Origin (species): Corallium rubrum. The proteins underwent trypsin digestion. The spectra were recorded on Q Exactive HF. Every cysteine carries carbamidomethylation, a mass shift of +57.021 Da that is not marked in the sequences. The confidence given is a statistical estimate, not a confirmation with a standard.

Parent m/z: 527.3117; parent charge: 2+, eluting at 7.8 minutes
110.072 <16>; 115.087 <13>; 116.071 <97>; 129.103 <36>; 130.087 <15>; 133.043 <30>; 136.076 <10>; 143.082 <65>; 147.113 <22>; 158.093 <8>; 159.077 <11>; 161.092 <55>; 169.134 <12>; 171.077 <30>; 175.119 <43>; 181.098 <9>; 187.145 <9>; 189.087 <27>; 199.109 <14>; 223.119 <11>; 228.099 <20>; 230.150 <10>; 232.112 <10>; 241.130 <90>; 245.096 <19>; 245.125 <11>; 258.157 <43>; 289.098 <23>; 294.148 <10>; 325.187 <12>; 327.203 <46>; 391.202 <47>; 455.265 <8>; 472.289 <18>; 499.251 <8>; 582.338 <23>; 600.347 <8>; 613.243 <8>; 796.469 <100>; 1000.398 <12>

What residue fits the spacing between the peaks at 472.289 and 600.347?
The residue mass of glutamine (Q) is 128.059, which matches the gap of 128.058.

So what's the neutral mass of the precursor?
1052.609 Da; that is (m/z − 1.00728) times 2.

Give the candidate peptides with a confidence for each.
TRPVQPISR - 99%

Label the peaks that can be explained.
796.469	y7
241.130	b2-NH3
175.119	y1
258.157	b2
582.338	b5
472.289	y4
325.187	internal PVQ
245.125	y2-NH3
158.093	y1-NH3
600.347	y5
455.265	y4-NH3

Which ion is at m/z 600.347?
The peak at m/z 600.347 comes from y5, that is, the last 5 residues (QPISR), charge 1+.

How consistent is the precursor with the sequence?
With a calculated m/z of 527.3118, the error comes to -0.2 ppm.

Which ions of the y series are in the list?
y1, y4, y5 and y7.